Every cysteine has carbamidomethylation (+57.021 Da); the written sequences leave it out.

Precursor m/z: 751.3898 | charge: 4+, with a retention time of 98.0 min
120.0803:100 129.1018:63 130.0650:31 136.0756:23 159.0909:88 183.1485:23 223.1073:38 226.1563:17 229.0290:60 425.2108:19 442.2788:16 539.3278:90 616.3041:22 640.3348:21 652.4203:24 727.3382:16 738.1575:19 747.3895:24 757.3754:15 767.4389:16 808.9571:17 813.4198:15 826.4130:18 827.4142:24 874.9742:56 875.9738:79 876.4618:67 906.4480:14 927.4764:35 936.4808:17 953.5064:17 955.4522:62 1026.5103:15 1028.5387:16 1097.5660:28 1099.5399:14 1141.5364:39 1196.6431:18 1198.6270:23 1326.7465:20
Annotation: 120.0803 -> F immonium | 136.0756 -> Y immonium | 159.0909 -> W immonium | 442.2788 -> y4 | 539.3278 -> y5 | 652.4203 -> y6 | 727.3382 -> b6 | 767.4389 -> y7 | 826.4130 -> b7 | 874.9742 -> y16++ | 927.4764 -> y8 | 953.5064 -> b16++ | 955.4522 -> b8 | 1097.5660 -> y10 | 1141.5364 -> b9 | 1196.6431 -> y11
Proposed peptide: KNSSYFVEWIPNNVKVAVCDIPPRGL (fairly high, 90%)
Elemental formula: C137H212N36O38S
Calculated mass: 3001.5484 Da
Explained intensity: 49%
Observed mass: 3001.530 Da
Order not fixed by the main ion series: K1-F6, P11-K15, A17-V18, P23-L26

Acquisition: Organism of origin: Homo sapiens. Sample conditions: material: frontal cortex; clinical group: Alzheimer's disease. Digestion protease: Lys-N. The instrument was Orbitrap Eclipse, and the fragmentation method was HCD.